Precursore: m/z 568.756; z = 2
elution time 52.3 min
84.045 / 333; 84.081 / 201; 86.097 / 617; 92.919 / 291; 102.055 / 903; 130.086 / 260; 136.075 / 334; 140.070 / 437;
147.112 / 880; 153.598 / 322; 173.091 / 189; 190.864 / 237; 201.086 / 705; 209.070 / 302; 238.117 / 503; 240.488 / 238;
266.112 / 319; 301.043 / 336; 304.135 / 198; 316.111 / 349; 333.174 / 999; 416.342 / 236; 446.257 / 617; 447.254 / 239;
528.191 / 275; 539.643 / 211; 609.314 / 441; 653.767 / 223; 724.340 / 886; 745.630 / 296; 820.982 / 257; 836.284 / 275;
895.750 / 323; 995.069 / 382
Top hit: (pyro)-QTAEDYLGEK 0.99
Modified residues: cyclisation to pyroglutamate on the N-terminus
Formula: C49H73N11O20
Theoretical neutral mass: 1135.5033 Da
Matched intensity: 61%
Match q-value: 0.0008
Organism: Nitrospira moscoviensis
Precursor neutral mass: 1135.497 Da
Order not fixed by the main ion series: Q1-E4, G8-E9
Assignments: y3 (333.174); Imm-E (102.055); y6 (724.340); y1 (147.112); internal AE (201.086); Imm-L/I (86.097); y4 (446.257); y5 (609.314); internal AED (316.111); Imm-Y (136.075); a1 (84.045); b3-H2O (266.112); b5 (528.191); y1-NH3 (130.086); Imm-K-NH3 (84.081); internal TA (173.091)

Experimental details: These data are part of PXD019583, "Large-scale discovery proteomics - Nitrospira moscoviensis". The sample analysed here came from Nitrospira moscoviensis. Proteolysis: trypsin. Spectra were acquired on Q Exactive.